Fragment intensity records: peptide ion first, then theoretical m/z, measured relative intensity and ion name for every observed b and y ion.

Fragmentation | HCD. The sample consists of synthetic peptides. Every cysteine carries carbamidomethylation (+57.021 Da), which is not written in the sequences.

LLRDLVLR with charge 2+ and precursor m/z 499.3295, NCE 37
175.119 / 999 [y1],
227.175 / 106 [b2],
288.203 / 117 [y2],
383.277 / 103 [b3],
386.245 / 116 [y6^2],
387.271 / 104 [y3],
442.787 / 115 [y7^2],
498.303 / 297 [b4],
500.355 / 402 [y4],
611.388 / 321 [b5],
615.382 / 440 [y5],
710.456 / 623 [b6],
823.540 / 278 [b7]

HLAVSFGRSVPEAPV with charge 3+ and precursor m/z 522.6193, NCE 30
118.086 / 20 [y1],
215.139 / 999 [y2],
251.150 / 307 [b2],
286.176 / 45 [y3],
322.187 / 89 [b3],
421.256 / 57 [b4],
434.743 / 6 [b8^2],
478.259 / 25 [b9^2],
508.288 / 12 [b5],
512.271 / 13 [y5],
527.793 / 192 [b10^2],
576.320 / 20 [b11^2],
640.841 / 393 [b12^2],
655.356 / 6 [b6],
676.359 / 391 [b13^2],
698.372 / 6 [y7],
1054.579 / 68 [b10]

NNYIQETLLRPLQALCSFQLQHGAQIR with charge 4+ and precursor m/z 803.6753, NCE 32
175.119 / 146 [y1],
229.093 / 999 [b2],
288.203 / 49 [y2],
341.193 / 179 [y6^2],
392.156 / 966 [b3],
405.222 / 62 [y7^2],
416.262 / 67 [y3],
461.764 / 74 [y8^2],
487.299 / 58 [y4],
505.241 / 102 [b4],
525.794 / 51 [y9^2],
544.320 / 406 [y5],
599.328 / 65 [y10^2],
642.844 / 86 [y11^2],
656.348 / 12 [y17^3],
681.379 / 422 [y6],
708.381 / 115 [y18^3],
722.859 / 134 [y12^2],
746.076 / 154 [y19^3],
779.401 / 40 [y13^2],
783.771 / 134 [y20^3],
792.431 / 36 [b13^2],
809.438 / 321 [y7],
814.920 / 67 [y14^2],
817.453 / 300 [y21^3],
860.467 / 368 [y22^3],
878.949 / 34 [y15^2],
903.154 / 880 [y23^3],
922.522 / 257 [y8],
935.491 / 98 [y16^2],
940.848 / 502 [y24^3],
975.499 / 15 [b25^3],
984.018 / 97 [y17^2],
995.203 / 175 [y25^3],
1050.580 / 147 [y9],
1062.068 / 37 [y18^2],
1118.610 / 34 [y19^2],
1175.152 / 26 [y20^2],
1197.649 / 65 [y10],
1225.676 / 56 [y21^2],
1284.681 / 91 [y11],
1290.197 / 40 [y22^2],
1354.227 / 36 [y23^2],
1444.711 / 82 [y12]

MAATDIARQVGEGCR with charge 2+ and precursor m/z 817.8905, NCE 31
175.119 / 189 [y1],
203.085 / 158 [b2],
274.122 / 69 [b3],
392.171 / 327 [y3],
490.197 / 63 [b5],
573.296 / 999 [y10^2],
578.235 / 103 [y5],
630.809 / 56 [y11^2],
677.304 / 93 [y6],
716.852 / 54 [y13^2],
752.370 / 91 [y14^2],
805.362 / 149 [y7],
830.419 / 105 [b8],
1057.546 / 93 [b10],
1243.610 / 348 [b12],
1460.662 / 61 [b14]

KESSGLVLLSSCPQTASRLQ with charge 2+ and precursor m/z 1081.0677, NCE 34
147.076 / 465 [y1],
258.145 / 135 [b2],
345.177 / 306 [b3],
503.294 / 143 [y4],
574.331 / 382 [y5],
602.314 / 423 [b6],
675.378 / 162 [y6],
701.383 / 319 [b7],
814.467 / 317 [b8],
900.490 / 667 [y8],
927.551 / 182 [b9],
1060.520 / 337 [y9],
1147.552 / 402 [y10],
1234.584 / 999 [y11],
1347.669 / 594 [y12],
1460.753 / 436 [y13],
1559.821 / 230 [y14]

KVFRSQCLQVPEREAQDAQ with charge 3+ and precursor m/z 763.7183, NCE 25
147.076 / 999 [y1],
218.114 / 175 [y2],
333.140 / 107 [y3],
510.276 / 179 [b8^2],
522.241 / 197 [y9^2],
574.306 / 679 [b9^2],
623.840 / 936 [b10^2],
914.978 / 125 [b15^2],
979.007 / 214 [b16^2],
1019.545 / 89 [b8],
1036.521 / 526 [b17^2],
1043.475 / 699 [y9],
1072.039 / 824 [b18^2],
1081.026 / 172 [y18^2],
1142.544 / 117 [y10]

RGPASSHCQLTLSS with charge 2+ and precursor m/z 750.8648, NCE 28
193.082 / 75 [y2],
214.130 / 17 [b2],
306.166 / 28 [y3],
382.220 / 44 [b4],
407.214 / 30 [y4],
427.190 / 133 [b8^2],
469.252 / 26 [b5],
491.220 / 999 [b9^2],
520.298 / 25 [y5],
547.762 / 860 [b10^2],
556.284 / 71 [b6],
598.285 / 789 [b11^2],
654.828 / 378 [b12^2],
693.343 / 270 [b7],
698.344 / 332 [b13^2],
853.373 / 129 [b8],
981.432 / 123 [b9],
1094.516 / 149 [b10],
1195.564 / 37 [b11]

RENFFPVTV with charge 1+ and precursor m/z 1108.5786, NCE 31
219.134 / 245 [y2],
286.151 / 259 [b2],
400.194 / 350 [b3],
415.255 / 910 [y4],
547.262 / 516 [b4],
562.324 / 328 [y5],
694.331 / 999 [b5],
890.452 / 315 [b7],
991.500 / 342 [b8]

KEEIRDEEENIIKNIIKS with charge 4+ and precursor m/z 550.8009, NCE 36
106.050 / 415 [y1],
234.145 / 966 [y2],
258.145 / 81 [b2],
287.682 / 9 [y5^2],
310.211 / 9 [y8^3],
328.690 / 15 [b5^2],
347.229 / 148 [y3],
351.729 / 118 [y6^2],
386.203 / 65 [b6^2],
387.187 / 73 [b3],
408.271 / 65 [y7^2],
450.725 / 49 [b7^2],
460.313 / 40 [y4],
464.813 / 15 [y8^2],
477.268 / 6 [y12^3],
500.271 / 17 [b4],
515.246 / 138 [b8^2],
521.835 / 23 [y9^2],
542.949 / 17 [b13^3],
574.356 / 194 [y5],
579.767 / 251 [b9^2],
580.964 / 299 [b14^3],
586.356 / 21 [y10^2],
605.339 / 48 [y15^3],
618.658 / 201 [b15^3],
636.789 / 999 [b10^2],
648.353 / 75 [y16^3],
650.877 / 17 [y11^2],
656.373 / 130 [b5],
691.367 / 158 [y17^3],
693.331 / 617 [b11^2],
702.451 / 255 [y6],
749.873 / 308 [b12^2],
771.400 / 19 [b6],
813.920 / 110 [b13^2],
815.535 / 76 [y7],
870.942 / 125 [b14^2],
927.484 / 107 [b15^2],
984.026 / 14 [b16^2],
1029.485 / 14 [b8]

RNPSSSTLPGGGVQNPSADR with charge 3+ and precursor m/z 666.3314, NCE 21
175.119 / 21 [y1],
365.678 / 20 [b7^2],
394.188 / 43 [y7^2],
422.220 / 48 [b8^2],
527.767 / 15 [b11^2],
545.268 / 129 [y5],
556.278 / 73 [b12^2],
577.781 / 999 [y12^2],
605.812 / 59 [b13^2],
634.323 / 44 [y13^2],
659.311 / 115 [y6],
669.842 / 45 [b14^2],
726.863 / 54 [b15^2],
730.348 / 113 [b7],
787.369 / 118 [y7],
843.432 / 581 [b8],
886.438 / 28 [y8],
943.459 / 28 [y9],
1000.481 / 22 [y10],
1057.502 / 43 [y11],
1111.549 / 40 [b12],
1154.555 / 216 [y12],
1210.617 / 16 [b13]

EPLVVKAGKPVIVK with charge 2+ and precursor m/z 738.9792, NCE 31
147.113 / 546 [y1],
227.103 / 115 [b2],
246.181 / 611 [y2],
340.187 / 364 [b3],
359.265 / 274 [y3],
439.255 / 480 [b4],
470.321 / 110 [y9^2],
519.855 / 142 [y10^2],
538.324 / 247 [b5],
555.386 / 541 [y5],
569.390 / 225 [y11^2],
625.932 / 106 [y12^2],
665.926 / 116 [b13^2],
666.419 / 166 [b6],
674.458 / 481 [y13^2],
683.481 / 79 [y6],
737.456 / 169 [b7],
740.503 / 532 [y7],
811.540 / 756 [y8],
939.635 / 987 [y9],
1019.625 / 39 [b10],
1038.703 / 999 [y10],
1137.772 / 230 [y11],
1231.777 / 85 [b12],
1250.856 / 97 [y12],
1330.846 / 48 [b13]

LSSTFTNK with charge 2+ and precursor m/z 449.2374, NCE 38
147.113 / 999 [y1],
201.123 / 265 [b2],
255.140 / 63 [y4^2],
261.156 / 286 [y2],
362.203 / 302 [y3],
509.272 / 160 [y4],
610.320 / 122 [y5],
697.352 / 127 [y6],
784.384 / 224 [y7]